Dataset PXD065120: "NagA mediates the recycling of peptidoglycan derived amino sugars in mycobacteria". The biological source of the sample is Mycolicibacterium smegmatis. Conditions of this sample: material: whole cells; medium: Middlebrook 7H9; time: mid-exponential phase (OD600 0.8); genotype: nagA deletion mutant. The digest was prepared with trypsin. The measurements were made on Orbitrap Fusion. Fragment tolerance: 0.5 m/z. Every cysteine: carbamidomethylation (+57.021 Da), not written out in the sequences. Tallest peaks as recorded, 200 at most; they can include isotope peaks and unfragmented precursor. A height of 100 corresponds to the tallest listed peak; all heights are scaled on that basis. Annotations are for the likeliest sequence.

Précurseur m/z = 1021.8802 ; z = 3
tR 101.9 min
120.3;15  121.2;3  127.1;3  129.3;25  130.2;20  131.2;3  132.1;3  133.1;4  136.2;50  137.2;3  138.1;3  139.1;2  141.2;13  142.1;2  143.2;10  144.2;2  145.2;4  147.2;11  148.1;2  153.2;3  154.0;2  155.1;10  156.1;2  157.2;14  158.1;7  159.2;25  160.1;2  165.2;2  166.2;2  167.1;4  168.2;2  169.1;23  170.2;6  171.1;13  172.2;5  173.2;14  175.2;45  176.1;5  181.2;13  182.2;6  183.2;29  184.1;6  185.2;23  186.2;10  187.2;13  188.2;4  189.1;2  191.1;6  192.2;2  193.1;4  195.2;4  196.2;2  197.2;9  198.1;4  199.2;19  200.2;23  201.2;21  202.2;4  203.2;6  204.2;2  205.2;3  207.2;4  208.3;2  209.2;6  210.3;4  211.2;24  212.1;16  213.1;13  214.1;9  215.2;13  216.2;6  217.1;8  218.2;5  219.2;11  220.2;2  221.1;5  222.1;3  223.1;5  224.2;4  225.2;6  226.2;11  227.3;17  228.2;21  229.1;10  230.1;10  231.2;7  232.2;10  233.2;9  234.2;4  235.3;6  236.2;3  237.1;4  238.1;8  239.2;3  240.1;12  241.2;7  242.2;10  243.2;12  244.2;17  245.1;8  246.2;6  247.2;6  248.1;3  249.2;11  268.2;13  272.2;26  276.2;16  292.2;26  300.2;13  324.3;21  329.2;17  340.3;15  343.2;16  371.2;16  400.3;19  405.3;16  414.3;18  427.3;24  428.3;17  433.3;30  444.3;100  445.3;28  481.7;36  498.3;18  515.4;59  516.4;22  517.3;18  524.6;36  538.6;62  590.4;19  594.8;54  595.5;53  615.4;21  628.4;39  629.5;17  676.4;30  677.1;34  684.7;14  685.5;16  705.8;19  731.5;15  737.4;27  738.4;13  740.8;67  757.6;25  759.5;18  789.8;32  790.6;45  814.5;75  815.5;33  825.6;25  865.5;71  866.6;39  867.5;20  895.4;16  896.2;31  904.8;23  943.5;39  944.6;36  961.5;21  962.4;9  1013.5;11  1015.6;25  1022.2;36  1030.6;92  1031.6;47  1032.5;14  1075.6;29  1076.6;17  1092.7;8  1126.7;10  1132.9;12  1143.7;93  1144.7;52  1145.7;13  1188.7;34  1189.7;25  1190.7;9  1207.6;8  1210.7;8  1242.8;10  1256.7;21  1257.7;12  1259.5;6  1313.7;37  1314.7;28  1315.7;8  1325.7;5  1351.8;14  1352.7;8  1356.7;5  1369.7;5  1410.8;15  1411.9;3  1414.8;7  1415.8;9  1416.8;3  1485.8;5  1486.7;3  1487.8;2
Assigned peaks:
175.2: y1 +R
276.2: y2 +T
444.3: y4 +PA
515.4: y5 +A
628.4: y6 +I
757.6: y7 +E
814.5: y8 +G
943.5: y9 +E
1030.6: y10 +S
1143.7: y11 +I
1256.7: y12 +I
1313.7: y13 +G
1414.8: y14 +T
1485.8: y15 +A
203.2: b2 +TT
340.3: b3 +H
590.4: b5 +HL
737.4: b6 +F
865.5: b7 +Q
433.3: b7(2+)
481.7: b8(2+) +P
1075.6: b9 +L
538.6: b9(2+)
1188.7: b10 +L
594.8: b10(2+)
1351.8: b11 +Y
676.4: b11(2+)
740.8: b12(2+) +Q
825.6: b14(2+) +VA
904.8: b16(2+) +TG
157.2: y1-H2O
329.2: y3-H2O
427.3: y4-NH3
498.3: y5-NH3
1013.5: y10-NH3
185.2: b2-H2O
120.3: F immonium
136.2: Y immonium
445.3: y4 13C
516.4: y5 13C
629.5: y6 13C
738.4: b6 13C
815.5: y8 13C
866.6: b7 13C
1031.6: y10 13C
1076.6: b9 13C
1144.7: y11 13C
1189.7: b10 13C
1257.7: y12 13C
1314.7: y13 13C
1352.7: b11 13C
1486.7: y15 13C
Best hit: TTHHLFQPLLYQVATGIISEGEIAPATR
Reliability: 99%
Alternative assignments: -
PTMs: none
Chemical formula: C139H219N37O41
Theoretical neutral mass: 3062.6189 Da
Intensity explained: 51%
Backbone bonds with an ion: 24 of 27
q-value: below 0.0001
Source protein: NADH:ubiquinone reductase (non-electrogenic) (ndh, A0QYD6)
Position in protein: 43-70
Taxon: Mycolicibacterium smegmatis
Neutral mass: 3062.619 Da
Stretches of unproven order: H4-L5, P25-A26